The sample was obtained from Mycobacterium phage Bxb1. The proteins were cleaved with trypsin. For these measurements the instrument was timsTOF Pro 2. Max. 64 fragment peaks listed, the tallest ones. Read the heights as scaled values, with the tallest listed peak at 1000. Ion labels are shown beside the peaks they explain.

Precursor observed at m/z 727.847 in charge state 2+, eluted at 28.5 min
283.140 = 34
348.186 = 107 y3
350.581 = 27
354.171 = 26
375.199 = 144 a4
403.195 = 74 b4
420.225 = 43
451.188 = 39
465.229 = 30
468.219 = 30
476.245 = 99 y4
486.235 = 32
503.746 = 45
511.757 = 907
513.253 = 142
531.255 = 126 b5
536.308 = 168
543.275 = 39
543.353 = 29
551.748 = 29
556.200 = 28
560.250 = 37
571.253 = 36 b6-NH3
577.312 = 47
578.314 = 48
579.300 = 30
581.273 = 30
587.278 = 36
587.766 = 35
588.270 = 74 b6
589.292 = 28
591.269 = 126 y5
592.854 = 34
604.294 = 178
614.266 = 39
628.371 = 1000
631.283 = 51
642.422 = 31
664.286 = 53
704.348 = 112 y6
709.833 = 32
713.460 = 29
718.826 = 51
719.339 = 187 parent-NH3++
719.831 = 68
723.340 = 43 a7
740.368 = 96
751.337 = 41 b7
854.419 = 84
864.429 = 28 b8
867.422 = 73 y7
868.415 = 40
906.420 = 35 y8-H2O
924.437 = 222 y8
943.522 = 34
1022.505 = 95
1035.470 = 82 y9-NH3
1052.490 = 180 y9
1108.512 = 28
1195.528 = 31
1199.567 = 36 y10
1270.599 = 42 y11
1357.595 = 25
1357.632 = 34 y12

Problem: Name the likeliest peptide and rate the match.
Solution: PSAFQGYLDQSNK (prob. 0.99)

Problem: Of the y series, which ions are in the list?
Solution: y3, y4, y5, y6, y7, y8, y9, y10, y11 and y12.